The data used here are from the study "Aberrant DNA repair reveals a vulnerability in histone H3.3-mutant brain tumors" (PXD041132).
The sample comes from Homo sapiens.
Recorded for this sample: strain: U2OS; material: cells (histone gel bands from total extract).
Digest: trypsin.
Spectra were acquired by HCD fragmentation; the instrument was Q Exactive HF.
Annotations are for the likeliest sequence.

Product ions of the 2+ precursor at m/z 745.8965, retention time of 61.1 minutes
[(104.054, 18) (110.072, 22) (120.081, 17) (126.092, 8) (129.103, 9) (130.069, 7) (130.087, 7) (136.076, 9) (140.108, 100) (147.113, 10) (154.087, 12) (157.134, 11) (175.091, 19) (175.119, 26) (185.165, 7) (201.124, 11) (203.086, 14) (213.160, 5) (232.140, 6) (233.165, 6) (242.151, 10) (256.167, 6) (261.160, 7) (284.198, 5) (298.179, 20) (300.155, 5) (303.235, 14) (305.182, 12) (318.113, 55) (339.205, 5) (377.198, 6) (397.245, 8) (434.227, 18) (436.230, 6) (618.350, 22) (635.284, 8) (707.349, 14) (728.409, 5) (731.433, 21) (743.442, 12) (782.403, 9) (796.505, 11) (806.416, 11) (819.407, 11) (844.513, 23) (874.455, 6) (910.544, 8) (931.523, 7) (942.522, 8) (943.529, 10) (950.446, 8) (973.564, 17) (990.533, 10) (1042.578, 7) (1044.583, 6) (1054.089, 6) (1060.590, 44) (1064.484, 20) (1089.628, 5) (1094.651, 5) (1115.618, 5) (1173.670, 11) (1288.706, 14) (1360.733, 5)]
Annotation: 147.113 [y1] | 305.182 [y3] | 434.227 [y4] | 618.350 [y5] | 731.433 [y6] | 844.513 [y7] | 973.564 [y8] | 1060.590 [y9] | 1173.670 [y10] | 1288.706 [y11] | 203.086 [b2] | 318.113 [b3] | 129.103 [y1-H2O] | 130.087 [y1-NH3] | 1042.578 [y9-H2O] | 175.091 [a2] | 300.155 [internal ADL] | 104.054 [immonium M]
Candidate sequences:
1) MADLSELLK[Propionyl]EGTK [good]
Molecular formula: C64H111N15O23S | Monoisotopic mass: 1489.7698 Da | Mass error: +5.8 ppm | Explained intensity: 38% | Bond coverage: 10 of 12 | Protein: Heme oxygenase 2 (HMOX2, P30519) | Position in protein: 30-42 | Observed mass: 1489.778 Da | Residues whose order the peaks leave open: M1-A2, G11-T12